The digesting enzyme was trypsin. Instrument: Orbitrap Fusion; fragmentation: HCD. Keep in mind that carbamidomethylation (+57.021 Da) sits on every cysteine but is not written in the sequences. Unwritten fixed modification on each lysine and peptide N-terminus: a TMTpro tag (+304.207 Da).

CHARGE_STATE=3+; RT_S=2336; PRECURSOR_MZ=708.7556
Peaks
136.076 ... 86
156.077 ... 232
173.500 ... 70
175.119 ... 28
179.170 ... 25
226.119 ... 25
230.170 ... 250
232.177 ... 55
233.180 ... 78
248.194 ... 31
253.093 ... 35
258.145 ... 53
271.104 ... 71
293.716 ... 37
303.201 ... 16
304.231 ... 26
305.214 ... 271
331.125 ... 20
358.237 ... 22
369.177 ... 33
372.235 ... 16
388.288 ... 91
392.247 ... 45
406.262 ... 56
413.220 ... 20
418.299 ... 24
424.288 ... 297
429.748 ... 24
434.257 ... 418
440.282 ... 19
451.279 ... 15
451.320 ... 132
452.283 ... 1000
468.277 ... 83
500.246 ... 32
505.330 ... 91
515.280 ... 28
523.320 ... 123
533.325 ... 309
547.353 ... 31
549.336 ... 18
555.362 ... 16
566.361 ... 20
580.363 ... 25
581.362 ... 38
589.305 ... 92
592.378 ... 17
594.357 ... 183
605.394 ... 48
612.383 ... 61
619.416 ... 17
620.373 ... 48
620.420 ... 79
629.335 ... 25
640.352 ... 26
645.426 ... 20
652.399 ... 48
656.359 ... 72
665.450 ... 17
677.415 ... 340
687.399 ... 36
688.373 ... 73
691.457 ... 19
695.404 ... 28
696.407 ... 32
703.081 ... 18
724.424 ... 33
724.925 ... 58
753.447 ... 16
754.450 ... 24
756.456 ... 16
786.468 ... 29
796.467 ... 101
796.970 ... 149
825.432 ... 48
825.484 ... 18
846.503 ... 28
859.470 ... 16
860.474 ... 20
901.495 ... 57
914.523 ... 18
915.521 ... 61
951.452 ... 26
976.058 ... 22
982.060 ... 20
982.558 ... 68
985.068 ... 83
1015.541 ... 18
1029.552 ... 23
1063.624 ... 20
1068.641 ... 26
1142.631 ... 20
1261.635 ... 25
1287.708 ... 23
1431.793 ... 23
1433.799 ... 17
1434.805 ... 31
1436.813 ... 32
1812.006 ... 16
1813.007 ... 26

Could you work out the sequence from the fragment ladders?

For the precursor at m/z 708.7556 in charge state 3+, the neutral mass is 2123.245 Da.

y ladder, read from the C-terminal end, beginning with water plus a proton (19.018):
y1 451.320: +432.302 = K(+304.21)
y2 580.363: +129.043 = E
y3 677.415: +97.052 = P
From the last y ion up to MH+: 1446.84 = residues left unassigned

From the N-terminus, the b series, with one proton (1.007) as its origin:
b1 434.257: +433.250 = E with the terminal +304.21
b2 533.325: +99.068 = V
b4 687.399: +154.074 = possibly G + P
b5 786.468: +99.069 = V
b6 901.495: +115.027 = D
b7 1015.541: +114.046 = N

From b 1015.541, y 677.415 and the neutral mass: 432.30 = K(+304.21)

That gives EV{154.074}VDNKPEK; these steps do not settle the rest.

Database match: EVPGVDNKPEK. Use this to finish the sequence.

- PG: calculated 154.074, observed 154.074
The peptide's calculated mass is 2123.241 Da.

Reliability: high, 99%
Fragment matches: 451.320 (y(1)); 580.363 (y(2)); 677.415 (y(3)); 555.362 (y(4)(2+)); 612.383 (y(5)(2+)); 796.467 (y(9)(2+)); 434.257 (b(1)); 533.325 (b(2)); 687.399 (b(4)); 786.468 (b(5)); 901.495 (b(6)); 1015.541 (b(7)); 724.424 (b(8)(2+)); 406.262 (a(1)); 505.330 (a(2)); 703.081 (p-NH3(3+)); 369.177 (internal-PGVD); 915.521 (internal-PGVDNK); 305.214 (cleaved tag); 724.925 (b(8)(2+)+i); 796.970 (y(9)(2+)+i)